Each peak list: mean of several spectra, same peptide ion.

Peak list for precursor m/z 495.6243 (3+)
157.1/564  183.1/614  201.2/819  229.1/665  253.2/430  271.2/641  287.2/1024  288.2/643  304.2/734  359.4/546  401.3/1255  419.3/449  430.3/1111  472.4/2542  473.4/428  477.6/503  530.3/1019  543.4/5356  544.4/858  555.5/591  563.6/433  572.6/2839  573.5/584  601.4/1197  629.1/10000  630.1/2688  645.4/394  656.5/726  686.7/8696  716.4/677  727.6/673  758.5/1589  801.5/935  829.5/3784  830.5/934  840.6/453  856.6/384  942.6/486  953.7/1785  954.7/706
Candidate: IDFRPEAIAALRL
Estimated probability: 99%
Mods: none
Calculated monoisotopic mass: 1483.8511 Da
Order taken from the database: L11-L13
Fragment ions: 201.2 -> a2 or y3^2; 229.1 -> b2; 271.2 -> y2-NH3; 401.3 -> y3; 472.4 -> y4; 473.4 -> y4 isotope; 477.6 -> y9^2; 543.4 -> y5; 544.4 -> y5 isotope; 555.5 -> y10^2; 601.4 -> a5; 629.1 -> y11^2; 656.5 -> y6; 686.7 -> y12^2; 727.6 -> y7; 758.5 -> b6; 801.5 -> a7; 829.5 -> b7; 830.5 -> b7 isotope; 856.6 -> y8; 942.6 -> b8; 953.7 -> y9; 954.7 -> y9 isotope

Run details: The analysed material came from Zea mays. The experiment used HCD for fragmentation. Expect fragment mass errors of up to 0.5 m/z.